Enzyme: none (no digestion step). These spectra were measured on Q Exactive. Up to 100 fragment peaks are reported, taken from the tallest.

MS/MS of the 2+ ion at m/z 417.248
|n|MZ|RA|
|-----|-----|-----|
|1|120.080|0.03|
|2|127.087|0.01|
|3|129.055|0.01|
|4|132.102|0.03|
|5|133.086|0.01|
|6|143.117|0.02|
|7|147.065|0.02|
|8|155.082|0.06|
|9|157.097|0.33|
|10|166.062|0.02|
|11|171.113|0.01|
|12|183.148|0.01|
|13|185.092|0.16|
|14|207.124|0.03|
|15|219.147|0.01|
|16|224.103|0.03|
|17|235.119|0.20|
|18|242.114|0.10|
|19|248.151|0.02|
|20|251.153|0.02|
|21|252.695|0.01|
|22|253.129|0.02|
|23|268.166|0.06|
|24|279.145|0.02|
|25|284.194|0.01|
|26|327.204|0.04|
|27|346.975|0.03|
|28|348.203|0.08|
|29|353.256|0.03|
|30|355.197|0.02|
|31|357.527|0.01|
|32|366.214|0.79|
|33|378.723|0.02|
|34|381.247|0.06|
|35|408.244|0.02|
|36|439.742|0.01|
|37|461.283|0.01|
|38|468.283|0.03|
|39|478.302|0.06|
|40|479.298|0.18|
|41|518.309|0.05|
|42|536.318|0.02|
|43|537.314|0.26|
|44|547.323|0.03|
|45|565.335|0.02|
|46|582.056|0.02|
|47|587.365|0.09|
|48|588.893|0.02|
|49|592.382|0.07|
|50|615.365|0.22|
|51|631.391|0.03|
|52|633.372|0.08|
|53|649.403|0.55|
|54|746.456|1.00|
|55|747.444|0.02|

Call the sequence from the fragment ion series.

The 2+ precursor ion, m/z 417.248, has neutral mass 832.481 Da.

y ladder as read from the C-terminus, with water plus a proton (19.018) as the base:
y1 132.102: +113.084 = L/I
y3 366.214: +234.112 = possibly A + Y, or F + S, or H + P
y4 479.298: +113.084 = L/I
y5 592.382: +113.084 = L/I
y6 649.403: +57.021 = G
y7 746.456: +97.053 = P
Gap between the last y ion and the whole peptide (MH+): 87.03 = S

Reading from the N-terminal end, the b series starts at a proton (1.007):
b2 185.092: +184.085 = possibly P + S
b3 242.114: +57.022 = G
b4 355.197: +113.083 = L/I
b5 468.283: +113.086 = L/I
b6 565.335: +97.052 = P
Between the last b ion and the whole peptide (MH+ - H2O): 250.14 = possibly H + L/I

Joining the ladders at b 565.335 and y 132.102: 137.06 = H

The match is the peptide SPGLLPHL. Its calculated mass is 832.481 Da. The masses do not tell L from I, so that choice is not read from the ladders.

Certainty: confident
Peak identities: 746.456 y7+; 366.214 y3+; 649.403 y6+; 157.097 a2+; 615.365 internal-PGLLPH; 235.119 internal-PH; 479.298 y4+; 185.092 b2+; 242.114 b3+; 348.203 y3-H2O+; 592.382 y5+; 478.302 internal-PGLLP; 155.082 internal-PG; 268.166 internal-PGL; 381.247 internal-PGLL; 327.204 a4+; 468.283 b5+; 547.323 b6-H2O+; 207.124 internal-PH-CO; 132.102 y1+; 224.103 b3-H2O+; 143.117 internal-GL-CO; 355.197 b4+; 408.244 p-H2O++; 565.335 b6+; 251.153 y2-H2O+; 127.087 internal-PG-CO; 171.113 internal-GL; 284.194 internal-GLL